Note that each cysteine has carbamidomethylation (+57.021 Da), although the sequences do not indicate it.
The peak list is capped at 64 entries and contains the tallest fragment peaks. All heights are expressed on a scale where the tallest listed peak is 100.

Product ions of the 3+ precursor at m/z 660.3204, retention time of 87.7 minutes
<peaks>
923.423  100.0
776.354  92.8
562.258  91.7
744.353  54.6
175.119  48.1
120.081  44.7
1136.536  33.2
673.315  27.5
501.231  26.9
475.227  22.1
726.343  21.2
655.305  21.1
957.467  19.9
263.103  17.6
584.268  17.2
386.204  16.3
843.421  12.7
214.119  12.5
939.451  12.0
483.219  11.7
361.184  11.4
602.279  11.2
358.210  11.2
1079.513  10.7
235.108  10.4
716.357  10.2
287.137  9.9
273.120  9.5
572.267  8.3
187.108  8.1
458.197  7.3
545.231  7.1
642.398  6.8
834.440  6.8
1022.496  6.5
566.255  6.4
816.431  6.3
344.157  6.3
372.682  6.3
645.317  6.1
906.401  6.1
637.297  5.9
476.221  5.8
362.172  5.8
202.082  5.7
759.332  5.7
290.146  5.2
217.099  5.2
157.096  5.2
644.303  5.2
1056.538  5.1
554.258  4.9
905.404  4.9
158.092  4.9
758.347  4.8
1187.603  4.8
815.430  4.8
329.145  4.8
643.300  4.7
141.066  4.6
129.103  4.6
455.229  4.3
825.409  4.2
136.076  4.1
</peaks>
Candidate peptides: unknown

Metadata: The material is from Mus musculus. Recorded for this sample: strain: C57BL/6; material: primary cortical neurons (embryonic, 7 days in vitro); medium: neurobasal medium with B27; extract: N-terminal peptide enrichment (TAILS); fraction: fraction 1. Digestion protease: trypsin. For these measurements the instrument was LTQ Orbitrap and fragmentation was done by HCD.